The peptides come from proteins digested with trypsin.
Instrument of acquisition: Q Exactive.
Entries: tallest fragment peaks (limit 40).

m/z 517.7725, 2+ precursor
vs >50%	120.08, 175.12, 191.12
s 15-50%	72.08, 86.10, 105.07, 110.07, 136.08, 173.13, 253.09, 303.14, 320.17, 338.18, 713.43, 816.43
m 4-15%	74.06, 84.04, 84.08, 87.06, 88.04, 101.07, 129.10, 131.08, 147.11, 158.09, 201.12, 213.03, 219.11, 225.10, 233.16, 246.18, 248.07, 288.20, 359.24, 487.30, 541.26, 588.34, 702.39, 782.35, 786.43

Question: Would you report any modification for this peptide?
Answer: No, there is none to report.

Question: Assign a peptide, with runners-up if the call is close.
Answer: AFNNTQAIR - 0.99

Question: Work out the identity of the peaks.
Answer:
120.08,imm(F)
175.12,y1
191.12,a2
86.10,imm(L/I)
816.43,y7
158.09,y1-NH3
87.06,imm(N)
588.34,y5
288.20,y2
101.07,imm(Q)
84.04,imm(Q-NH3)
702.39,y6
487.30,y4
219.11,b2
74.06,imm(T)
359.24,y3

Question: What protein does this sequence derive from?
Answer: Cytochrome P450 2K1-like (LOC115575209, A0A671X131), residues 179 to 187.

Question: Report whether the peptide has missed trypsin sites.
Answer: Missed sites: 0.